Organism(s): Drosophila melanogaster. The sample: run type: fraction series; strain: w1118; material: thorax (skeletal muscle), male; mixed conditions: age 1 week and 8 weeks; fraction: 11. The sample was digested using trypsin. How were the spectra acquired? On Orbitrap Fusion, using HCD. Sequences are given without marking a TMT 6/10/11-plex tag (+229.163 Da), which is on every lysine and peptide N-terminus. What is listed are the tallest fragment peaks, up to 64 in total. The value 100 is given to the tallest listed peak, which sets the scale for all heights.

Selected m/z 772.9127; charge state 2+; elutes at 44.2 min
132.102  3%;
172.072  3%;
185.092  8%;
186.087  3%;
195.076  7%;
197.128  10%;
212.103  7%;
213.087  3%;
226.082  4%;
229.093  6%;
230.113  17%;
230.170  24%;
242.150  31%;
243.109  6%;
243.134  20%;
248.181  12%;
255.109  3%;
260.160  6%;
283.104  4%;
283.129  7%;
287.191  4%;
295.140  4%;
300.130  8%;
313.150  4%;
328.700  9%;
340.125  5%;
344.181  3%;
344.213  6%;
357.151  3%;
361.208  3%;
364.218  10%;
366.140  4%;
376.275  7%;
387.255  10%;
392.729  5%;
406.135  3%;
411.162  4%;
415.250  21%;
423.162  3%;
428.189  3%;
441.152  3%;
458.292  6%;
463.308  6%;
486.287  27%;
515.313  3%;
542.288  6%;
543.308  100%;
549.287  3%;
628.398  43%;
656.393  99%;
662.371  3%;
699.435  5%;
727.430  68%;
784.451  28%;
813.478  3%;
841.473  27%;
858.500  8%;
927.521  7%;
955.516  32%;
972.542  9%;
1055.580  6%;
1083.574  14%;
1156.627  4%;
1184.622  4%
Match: GGAAGIAGGNQTTQL
Probability correct: 0.99
Formula: C61[13C]4H110N19[15N]O23
Monoisotopic mass: 1543.8157 Da
Error: -3.2 ppm
Share of listed intensity explained: 81%
Bond coverage: 14 of 14
Order not fixed by the main ion series: none
Peak assignments:
- 132.102: y1
- 260.160: y2
- 361.208: y3
- 287.191: b1
- 344.213: b2
- 415.250: b3
- 486.287: b4
- 543.308: b5
- 656.393: b6
- 727.430: b7
- 784.451: b8
- 841.473: b9
- 955.516: b10
- 1083.574: b11
- 1184.622: b12
- 242.150: y2-H2O
- 243.134: y2-NH3
- 344.181: y3-NH3
- 387.255: a3
- 458.292: a4
- 515.313: a5
- 628.398: a6
- 699.435: a7
- 813.478: a9
- 927.521: a10
- 1055.580: a11
- 1156.627: a12
- 172.072: GN internal
- 186.087: AGG internal
- 212.103: QT-H2O internal
- 229.093: GGN internal
- 230.113: QT internal
- 243.109: NQ internal
- 300.130: GNQ internal
- 357.151: GGNQ internal
- 230.170: tag ion